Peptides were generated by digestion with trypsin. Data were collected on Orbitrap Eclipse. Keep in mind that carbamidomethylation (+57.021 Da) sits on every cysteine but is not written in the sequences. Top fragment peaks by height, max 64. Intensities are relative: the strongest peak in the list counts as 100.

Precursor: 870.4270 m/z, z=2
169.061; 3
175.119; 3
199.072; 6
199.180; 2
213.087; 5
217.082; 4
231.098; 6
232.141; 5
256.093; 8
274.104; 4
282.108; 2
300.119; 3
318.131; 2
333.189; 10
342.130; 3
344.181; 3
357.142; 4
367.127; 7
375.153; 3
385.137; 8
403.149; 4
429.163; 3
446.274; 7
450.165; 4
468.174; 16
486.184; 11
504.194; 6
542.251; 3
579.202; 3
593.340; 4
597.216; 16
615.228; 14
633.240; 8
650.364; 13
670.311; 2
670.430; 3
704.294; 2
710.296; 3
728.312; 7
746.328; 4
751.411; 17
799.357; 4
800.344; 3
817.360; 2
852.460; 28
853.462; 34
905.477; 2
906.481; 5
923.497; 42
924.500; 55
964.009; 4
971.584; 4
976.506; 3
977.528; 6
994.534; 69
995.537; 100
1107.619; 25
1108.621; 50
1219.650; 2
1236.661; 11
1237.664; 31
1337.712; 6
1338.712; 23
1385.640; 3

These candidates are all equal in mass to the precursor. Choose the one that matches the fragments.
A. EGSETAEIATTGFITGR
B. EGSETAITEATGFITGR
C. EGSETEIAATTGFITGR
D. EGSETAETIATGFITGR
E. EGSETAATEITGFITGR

Choice C (EGSETEIAATTGFITGR). Count the b and y ions that match: 15 for A, 12 for B, 19 for C, 12 for D and 12 for E.

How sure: 99%
Ion assignments: b2-H2O = 169.06 | y1 = 175.12 | internal-SE-H2O = 199.07 | internal-ET-H2O = 213.09 | internal-SE = 217.08 | internal-ET = 231.10 | y2 = 232.14 | b3-H2O = 256.09 | b3 = 274.10 | internal-SET-H2O = 300.12 | internal-SET = 318.13 | y3 = 333.19 | internal-TEI = 344.18 | a4 = 375.15 | b4-H2O = 385.14 | b4 = 403.15 | y4 = 446.27 | b5-H2O = 486.18 | b5 = 504.19 | y5 = 593.34 | b6-H2O = 615.23 | b6 = 633.24 | y6 = 650.36 | b7-H2O = 728.31 | b7 = 746.33 | y7 = 751.41 | b8 = 817.36 | y8 = 852.46 | y9 = 923.50 | y10 = 994.53 | y11 = 1107.62 | y12 = 1236.66 | y13 = 1337.71